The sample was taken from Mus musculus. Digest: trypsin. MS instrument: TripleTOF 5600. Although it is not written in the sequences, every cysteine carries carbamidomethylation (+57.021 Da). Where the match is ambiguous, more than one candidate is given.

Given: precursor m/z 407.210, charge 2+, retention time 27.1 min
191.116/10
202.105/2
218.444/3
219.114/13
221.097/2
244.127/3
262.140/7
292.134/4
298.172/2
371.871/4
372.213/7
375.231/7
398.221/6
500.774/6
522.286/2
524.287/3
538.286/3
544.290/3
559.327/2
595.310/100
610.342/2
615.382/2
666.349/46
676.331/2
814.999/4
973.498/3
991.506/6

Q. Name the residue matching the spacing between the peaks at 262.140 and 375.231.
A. A difference of 113.091 is observed; it matches leucine or isoleucine (L/I), residue mass 113.084.

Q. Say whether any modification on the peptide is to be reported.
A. No, nothing to report.

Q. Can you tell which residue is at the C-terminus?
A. Residue: lysine (K).

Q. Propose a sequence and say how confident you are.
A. FAGYIDK 99%

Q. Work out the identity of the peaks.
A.
| m/z | ion |
|---|---|
| 595.31 | y5 |
| 666.35 | y6 |
| 219.11 | b2 |
| 191.12 | a2 |
| 375.23 | y3 |
| 262.14 | y2 |
| 538.29 | y4 |
| 244.13 | y2-H2O |

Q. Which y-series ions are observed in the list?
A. y2, y3, y4, y5 and y6.

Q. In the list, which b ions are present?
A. b2.

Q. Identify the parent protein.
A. Neurofilament heavy polypeptide (Nefh, P19246), residues 106 to 112.

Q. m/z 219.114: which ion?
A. mz=219.114; ion=b2; description=the first 2 residues (FA), charge 1+